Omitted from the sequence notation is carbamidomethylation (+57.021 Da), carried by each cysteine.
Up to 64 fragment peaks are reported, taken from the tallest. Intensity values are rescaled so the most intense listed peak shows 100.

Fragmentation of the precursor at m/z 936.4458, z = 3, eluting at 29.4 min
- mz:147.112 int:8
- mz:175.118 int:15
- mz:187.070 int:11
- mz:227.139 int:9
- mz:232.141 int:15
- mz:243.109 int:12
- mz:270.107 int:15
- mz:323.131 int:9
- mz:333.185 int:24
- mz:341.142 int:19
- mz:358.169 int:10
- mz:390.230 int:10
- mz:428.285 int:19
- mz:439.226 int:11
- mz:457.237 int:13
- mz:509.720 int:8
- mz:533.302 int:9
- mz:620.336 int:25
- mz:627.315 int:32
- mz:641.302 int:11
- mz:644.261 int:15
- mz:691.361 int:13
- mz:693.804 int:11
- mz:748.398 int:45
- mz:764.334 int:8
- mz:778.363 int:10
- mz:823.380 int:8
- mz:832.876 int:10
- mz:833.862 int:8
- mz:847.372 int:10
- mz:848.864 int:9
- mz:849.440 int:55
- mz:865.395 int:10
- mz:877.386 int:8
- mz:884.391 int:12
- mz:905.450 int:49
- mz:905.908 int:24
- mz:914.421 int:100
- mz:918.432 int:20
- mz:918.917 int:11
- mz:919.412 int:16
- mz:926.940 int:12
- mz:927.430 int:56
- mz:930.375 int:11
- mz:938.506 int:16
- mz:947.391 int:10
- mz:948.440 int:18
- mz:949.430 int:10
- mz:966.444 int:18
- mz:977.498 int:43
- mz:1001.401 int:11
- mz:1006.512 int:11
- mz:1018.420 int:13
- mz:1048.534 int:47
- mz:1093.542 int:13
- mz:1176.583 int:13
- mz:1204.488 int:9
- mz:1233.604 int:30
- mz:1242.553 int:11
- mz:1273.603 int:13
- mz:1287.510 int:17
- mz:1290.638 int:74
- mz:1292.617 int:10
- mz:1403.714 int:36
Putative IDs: {"QTQVSNCEAGETVLGGQAQTGASTVTGR": "99%"}
Mods: only the fixed ones | Molecular formula: C111H187N37O46S | Calculated monoisotopic mass: 2806.3152 Da | Precursor error: +0.1 ppm | Matched intensity: 50% | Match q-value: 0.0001 | From protein: Cornulin (CRNN, A0A3Q1M0A1) | Measured neutral mass: 2806.316 Da | Residues whose order the peaks leave open: Q1-Q3, S5-E8, G10-E11, T12-V13, T24-V25
Assigned peaks:
- mz:147.112 int:8 ?
- mz:175.118 int:15 y1+
- mz:187.070 int:11 int GE
- mz:227.139 int:9 ?
- mz:232.141 int:15 y2+
- mz:243.109 int:12 int GGQ
- mz:270.107 int:15 ?
- mz:323.131 int:9 ?
- mz:333.185 int:24 y3+
- mz:341.142 int:19 b3-NH3+
- mz:358.169 int:10 b3+
- mz:390.230 int:10 ?
- mz:428.285 int:19 ?
- mz:439.226 int:11 b4-H2O+
- mz:457.237 int:13 b4+
- mz:509.720 int:8 ?
- mz:533.302 int:9 y5+
- mz:620.336 int:25 y6+
- mz:627.315 int:32 ?
- mz:641.302 int:11 b6-NH3+
- mz:644.261 int:15 ?
- mz:691.361 int:13 y7+
- mz:693.804 int:11 ?
- mz:748.398 int:45 y8+
- mz:764.334 int:8 ?
- mz:778.363 int:10 ?
- mz:823.380 int:8 ?
- mz:832.876 int:10 ?
- mz:833.862 int:8 ?
- mz:847.372 int:10 ?
- mz:848.864 int:9 ?
- mz:849.440 int:55 y9+
- mz:865.395 int:10 ?
- mz:877.386 int:8 ?
- mz:884.391 int:12 ?
- mz:905.450 int:49 ?
- mz:905.908 int:24 ?
- mz:914.421 int:100 ?
- mz:918.432 int:20 ?
- mz:918.917 int:11 ?
- mz:919.412 int:16 ?
- mz:926.940 int:12 ?
- mz:927.430 int:56 ?
- mz:930.375 int:11 b8-NH3+
- mz:938.506 int:16 ?
- mz:947.391 int:10 b8+
- mz:948.440 int:18 ?
- mz:949.430 int:10 ?
- mz:966.444 int:18 ?
- mz:977.498 int:43 y10+
- mz:1001.401 int:11 b9-NH3+
- mz:1006.512 int:11 ?
- mz:1018.420 int:13 b9+
- mz:1048.534 int:47 y11+
- mz:1093.542 int:13 ?
- mz:1176.583 int:13 y12+
- mz:1204.488 int:9 b11+
- mz:1233.604 int:30 y13+
- mz:1242.553 int:11 ?
- mz:1273.603 int:13 y14-NH3+
- mz:1287.510 int:17 b12-H2O+
- mz:1290.638 int:74 y14+
- mz:1292.617 int:10 ?
- mz:1403.714 int:36 y15+

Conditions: Source organism: Bos taurus. Sample details: strain: Holstein; material: rumen epithelium. The digestion used trypsin. The mass spectrometer used was Q Exactive HF, with HCD as the fragmentation method.